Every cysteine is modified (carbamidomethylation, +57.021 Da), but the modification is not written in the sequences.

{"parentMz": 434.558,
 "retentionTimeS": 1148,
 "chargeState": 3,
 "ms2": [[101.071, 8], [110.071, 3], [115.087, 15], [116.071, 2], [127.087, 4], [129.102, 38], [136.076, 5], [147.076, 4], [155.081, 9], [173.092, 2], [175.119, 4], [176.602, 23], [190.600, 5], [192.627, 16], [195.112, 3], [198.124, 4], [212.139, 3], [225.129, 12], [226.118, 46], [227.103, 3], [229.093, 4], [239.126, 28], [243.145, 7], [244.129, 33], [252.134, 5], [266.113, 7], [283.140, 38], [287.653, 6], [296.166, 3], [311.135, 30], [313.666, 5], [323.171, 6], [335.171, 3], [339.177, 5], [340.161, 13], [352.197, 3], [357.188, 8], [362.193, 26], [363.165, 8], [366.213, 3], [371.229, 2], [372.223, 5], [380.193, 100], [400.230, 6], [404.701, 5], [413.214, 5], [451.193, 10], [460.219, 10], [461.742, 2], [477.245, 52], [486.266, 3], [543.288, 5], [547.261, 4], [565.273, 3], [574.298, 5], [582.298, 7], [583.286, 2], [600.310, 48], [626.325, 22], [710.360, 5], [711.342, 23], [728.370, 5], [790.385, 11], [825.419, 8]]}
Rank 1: PQGPPPQGGNKPQ
Match probability: 99%
Calculated mass: 1300.6524 Da; Bond coverage: 11 of 12; Neutral mass: 1300.652 Da; Residues whose order the peaks leave open: P1-Q2
Peak annotations: 147.08 [y1]; 244.13 [y2]; 372.22 [y3]; 486.27 [y4]; 543.29 [y5]; 600.31 [y6]; 728.37 [y7]; 825.42 [y8]; 413.21 [y8^2]; 461.74 [y9^2]; 226.12 [b2]; 283.14 [b3]; 380.19 [b4]; 477.25 [b5]; 574.30 [b6]; 227.10 [y2-NH3]; 583.29 [y6-NH3]; 711.34 [y7-NH3]; 404.70 [y8-NH3^2]; 266.11 [b3-NH3]; 363.17 [b4-NH3]; 460.22 [b5-NH3]; 198.12 [a2]; 352.20 [a4]; 127.09 [internal-GP-CO]; 155.08 [internal-GP]; 195.11 [internal-PP]; 229.09 [internal-GGN]; 243.15 [internal-NK]; 252.13 [internal-GPP]; 323.17 [internal-PPQ]; 340.16 [internal-PQGG]; 357.19 [internal-GGNK]; 582.30 [internal-PQGGNK]; 101.07 [imm. Q]

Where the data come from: The sample is from Homo sapiens. The sample: material: saliva; clinical group: healthy; fraction: 7. Method used for fragmentation: HCD.